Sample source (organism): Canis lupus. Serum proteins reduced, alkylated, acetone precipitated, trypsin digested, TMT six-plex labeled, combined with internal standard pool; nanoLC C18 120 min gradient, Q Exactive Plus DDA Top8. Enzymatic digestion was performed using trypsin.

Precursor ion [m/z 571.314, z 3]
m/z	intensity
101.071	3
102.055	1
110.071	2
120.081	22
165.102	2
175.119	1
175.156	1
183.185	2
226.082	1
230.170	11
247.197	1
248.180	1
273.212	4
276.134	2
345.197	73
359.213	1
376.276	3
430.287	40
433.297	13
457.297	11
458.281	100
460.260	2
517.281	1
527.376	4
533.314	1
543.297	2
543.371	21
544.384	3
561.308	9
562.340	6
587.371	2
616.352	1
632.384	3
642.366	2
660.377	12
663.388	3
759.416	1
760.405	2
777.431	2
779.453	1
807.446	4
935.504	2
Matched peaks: 101.071 = imm. Q; 102.055 = imm. E; 120.081 = imm. F; 230.170 = cleaved tag; 359.213 = b1; 376.276 = y1; 433.297 = y2; 460.260 = b2; 533.314 = a3; 543.297 = b3-18; 561.308 = b3; 562.340 = y3; 632.384 = a4; 642.366 = b4-18; 660.377 = b4; 663.388 = y4; 759.416 = y5-18; 760.405 = y5-17; 777.431 = y5; 779.453 = a5; 807.446 = b5; 935.504 = b6
Proposed peptide: (tmt)-ETTVFQNTEGK(tmt) (99%)
Molecular formula: C69[13C]8H124N16[15N]2O25
Intensity explained: 28%
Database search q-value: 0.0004
Order not fixed by the main ion series: none